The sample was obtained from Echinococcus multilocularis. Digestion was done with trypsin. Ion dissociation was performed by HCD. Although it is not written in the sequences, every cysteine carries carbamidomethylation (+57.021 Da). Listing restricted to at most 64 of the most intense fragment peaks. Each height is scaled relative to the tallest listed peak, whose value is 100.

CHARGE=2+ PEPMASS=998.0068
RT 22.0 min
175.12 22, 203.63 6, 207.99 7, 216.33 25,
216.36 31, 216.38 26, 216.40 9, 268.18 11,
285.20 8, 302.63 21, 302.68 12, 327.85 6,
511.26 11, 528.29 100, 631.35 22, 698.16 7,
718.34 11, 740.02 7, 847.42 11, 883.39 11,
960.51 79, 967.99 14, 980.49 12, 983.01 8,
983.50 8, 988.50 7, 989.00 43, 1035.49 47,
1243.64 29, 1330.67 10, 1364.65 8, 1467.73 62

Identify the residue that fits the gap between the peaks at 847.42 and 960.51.
Spacing 113.09 -> leucine or isoleucine (L/I), residue mass 113.08.

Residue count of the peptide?
Its length is 18 residues.

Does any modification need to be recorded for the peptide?
Negative.

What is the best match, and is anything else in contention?
1. KRQDHSPADLSEALQSGR 99%

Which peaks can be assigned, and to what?
175.12 y1 | 268.18 b2-NH3 | 285.20 b2 | 511.26 b4-NH3 | 528.29 b4 | 631.35 y6 | 718.34 b13^2+ | 847.42 y8 | 960.51 y9 | 989.00 prec-H2O^2+ | 1035.49 b9 | 1243.64 y12 | 1330.67 y13 | 1364.65 b12 | 1467.73 y14

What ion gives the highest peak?
Peak at m/z 528.29, assigned b4: the first 4 residues (KRQD), charge 1+.

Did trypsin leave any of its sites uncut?
The sequence shows 2: after K1 and R2.

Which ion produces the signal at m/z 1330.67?
The peak at m/z 1330.67 is assigned to y13, which represents the last 13 residues (SPADLSEALQSGR), charge 1+.

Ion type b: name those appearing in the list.
b2, b4, b9, b12 and b13.